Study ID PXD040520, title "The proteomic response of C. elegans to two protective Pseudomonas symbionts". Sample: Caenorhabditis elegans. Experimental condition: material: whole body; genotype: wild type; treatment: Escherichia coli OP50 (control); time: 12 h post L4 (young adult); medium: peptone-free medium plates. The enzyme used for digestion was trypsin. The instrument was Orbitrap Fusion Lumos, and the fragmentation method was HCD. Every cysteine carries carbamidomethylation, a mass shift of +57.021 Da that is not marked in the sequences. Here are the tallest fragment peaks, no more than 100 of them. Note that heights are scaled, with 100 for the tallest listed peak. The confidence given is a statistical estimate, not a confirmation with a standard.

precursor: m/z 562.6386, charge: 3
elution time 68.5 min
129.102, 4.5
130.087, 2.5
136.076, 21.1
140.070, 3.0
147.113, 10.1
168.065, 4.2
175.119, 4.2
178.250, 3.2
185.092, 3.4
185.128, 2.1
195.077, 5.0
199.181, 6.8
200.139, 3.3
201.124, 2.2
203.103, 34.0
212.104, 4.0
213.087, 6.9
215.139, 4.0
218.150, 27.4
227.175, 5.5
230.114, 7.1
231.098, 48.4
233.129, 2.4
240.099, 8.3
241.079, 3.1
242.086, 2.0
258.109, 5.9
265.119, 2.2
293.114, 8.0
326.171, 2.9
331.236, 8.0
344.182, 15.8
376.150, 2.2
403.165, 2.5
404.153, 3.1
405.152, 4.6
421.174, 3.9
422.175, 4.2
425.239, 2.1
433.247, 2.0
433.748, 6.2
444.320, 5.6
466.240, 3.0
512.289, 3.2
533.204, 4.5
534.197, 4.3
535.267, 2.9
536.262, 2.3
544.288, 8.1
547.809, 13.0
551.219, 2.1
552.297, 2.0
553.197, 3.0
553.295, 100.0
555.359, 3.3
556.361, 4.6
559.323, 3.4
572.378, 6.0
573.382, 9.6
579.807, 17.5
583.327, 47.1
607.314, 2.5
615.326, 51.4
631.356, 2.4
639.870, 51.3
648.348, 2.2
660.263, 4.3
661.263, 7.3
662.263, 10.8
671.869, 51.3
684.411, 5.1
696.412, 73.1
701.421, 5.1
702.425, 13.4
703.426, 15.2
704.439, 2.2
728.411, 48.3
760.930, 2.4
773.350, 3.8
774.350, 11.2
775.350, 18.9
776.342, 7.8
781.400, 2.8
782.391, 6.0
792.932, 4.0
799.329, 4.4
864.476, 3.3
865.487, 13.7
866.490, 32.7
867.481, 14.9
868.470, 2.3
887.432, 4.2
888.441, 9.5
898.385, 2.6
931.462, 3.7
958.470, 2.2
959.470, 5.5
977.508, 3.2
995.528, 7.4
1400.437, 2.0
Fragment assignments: 175.119 y1 | 203.103 a2 | 213.087 b2-H2O | 231.098 b2 | 326.171 b3-H2O | 344.182 b3 | 466.240 y8++ | 512.289 y9-CH4SO++ | 544.288 y9++ | 547.809 y10-CH4SO++ | 559.323 y5 | 579.807 y10++ | 583.327 y11-CH4SO++ | 615.326 y11++ | 639.870 y12-CH4SO++ | 671.869 y12++ | 696.412 y13-CH4SO++ | 728.411 y13++ | 760.930 y14-CH4SO++ | 792.932 y14++ | 931.462 y8
Candidate: TELLAARPQM[Oxidation]PSSLR
Match confidence: 99%
Modified residues: oxidation on M10
Formula: C71H124N22O23S
Calculated monoisotopic mass: 1684.8930 Da
Error: +0.6 ppm
Neutral mass: 1684.894 Da
Apparently also in the isolation window: QEYEQLIAK/2 at m/z 561.30, with 147.113 y1 | 218.150 y2 | 258.109 b2 | 331.236 y3 | 421.174 b3 | 444.320 y4 | 572.378 y5 | 701.421 y6